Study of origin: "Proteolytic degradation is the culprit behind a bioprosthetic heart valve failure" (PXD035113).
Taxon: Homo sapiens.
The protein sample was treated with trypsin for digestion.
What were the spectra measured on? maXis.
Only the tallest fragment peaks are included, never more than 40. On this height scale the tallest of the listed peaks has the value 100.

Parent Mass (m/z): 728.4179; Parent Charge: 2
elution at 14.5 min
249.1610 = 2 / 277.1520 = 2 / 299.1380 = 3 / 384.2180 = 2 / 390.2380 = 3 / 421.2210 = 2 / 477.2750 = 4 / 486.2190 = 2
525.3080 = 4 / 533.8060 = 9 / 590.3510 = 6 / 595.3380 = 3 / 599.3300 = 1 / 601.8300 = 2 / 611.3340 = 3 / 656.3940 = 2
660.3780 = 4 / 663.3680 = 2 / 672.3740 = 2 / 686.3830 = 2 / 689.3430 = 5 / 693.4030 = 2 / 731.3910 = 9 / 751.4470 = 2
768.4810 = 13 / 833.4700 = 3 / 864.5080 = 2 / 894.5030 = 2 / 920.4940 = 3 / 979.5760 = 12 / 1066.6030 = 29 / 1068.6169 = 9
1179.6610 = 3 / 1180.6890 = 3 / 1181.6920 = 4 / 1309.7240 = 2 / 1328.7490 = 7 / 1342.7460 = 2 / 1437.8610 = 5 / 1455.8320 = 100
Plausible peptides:
1) LYIPAGAVDPLQAK (confidence 0.35)
Peak identities:
249.1610 = 2 = a2+ / 277.1520 = 2 = b2+ / 299.1380 = 3 = unknown / 384.2180 = 2 = unknown / 390.2380 = 3 = b3+ / 421.2210 = 2 = unknown / 477.2750 = 4 = unknown / 486.2190 = 2 = unknown
525.3080 = 4 = unknown / 533.8060 = 9 = y11++ / 590.3510 = 6 = y12++ / 595.3380 = 3 = unknown / 599.3300 = 1 = unknown / 601.8300 = 2 = unknown / 611.3340 = 3 = unknown / 656.3940 = 2 = unknown
660.3780 = 4 = unknown / 663.3680 = 2 = y13-NH3++ / 672.3740 = 2 = unknown / 686.3830 = 2 = b7+ / 689.3430 = 5 = unknown / 693.4030 = 2 = unknown / 731.3910 = 9 = unknown / 751.4470 = 2 = unknown
768.4810 = 13 = unknown / 833.4700 = 3 = unknown / 864.5080 = 2 = unknown / 894.5030 = 2 = unknown / 920.4940 = 3 = unknown / 979.5760 = 12 = unknown / 1066.6030 = 29 = y11+ / 1068.6169 = 9 = unknown
1179.6610 = 3 = y12+ / 1180.6890 = 3 = unknown / 1181.6920 = 4 = unknown / 1309.7240 = 2 = b13+ / 1328.7490 = 7 = unknown / 1342.7460 = 2 = y13+ / 1437.8610 = 5 = unknown / 1455.8320 = 100 = precursor+